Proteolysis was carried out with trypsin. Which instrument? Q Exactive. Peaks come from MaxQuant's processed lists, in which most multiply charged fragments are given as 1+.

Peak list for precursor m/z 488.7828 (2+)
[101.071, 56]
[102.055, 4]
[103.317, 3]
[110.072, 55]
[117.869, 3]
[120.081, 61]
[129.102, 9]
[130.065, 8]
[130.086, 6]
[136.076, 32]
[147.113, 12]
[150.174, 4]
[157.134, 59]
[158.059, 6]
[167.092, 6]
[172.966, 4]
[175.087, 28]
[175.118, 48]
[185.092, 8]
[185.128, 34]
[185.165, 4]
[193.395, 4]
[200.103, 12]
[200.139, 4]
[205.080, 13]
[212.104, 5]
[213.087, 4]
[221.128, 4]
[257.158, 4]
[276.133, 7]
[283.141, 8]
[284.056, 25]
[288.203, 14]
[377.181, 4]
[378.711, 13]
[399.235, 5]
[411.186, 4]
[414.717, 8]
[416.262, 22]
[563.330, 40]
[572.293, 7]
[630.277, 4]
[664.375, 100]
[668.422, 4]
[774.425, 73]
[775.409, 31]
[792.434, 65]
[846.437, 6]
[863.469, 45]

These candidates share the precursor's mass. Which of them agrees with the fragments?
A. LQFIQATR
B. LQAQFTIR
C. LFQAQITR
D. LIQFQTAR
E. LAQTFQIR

LAQTFQIR, listed as E. Matching b and y ions: 2 for A, 4 for B, 2 for C, 2 for D and 8 for E.

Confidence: very strong, 99%
Identified fragments:
imm(Q): 101.071
imm(F): 120.081
a2: 157.134
y1: 175.118
b2: 185.128
internal AQ: 200.103
internal FQ: 276.133
y2: 288.203
internal QTF: 377.181
y3-NH3: 399.235
y3: 416.262
y4: 563.330
y5: 664.375
y6-H2O: 774.425
y6-NH3: 775.409
y6: 792.434
y7-NH3: 846.437
y7: 863.469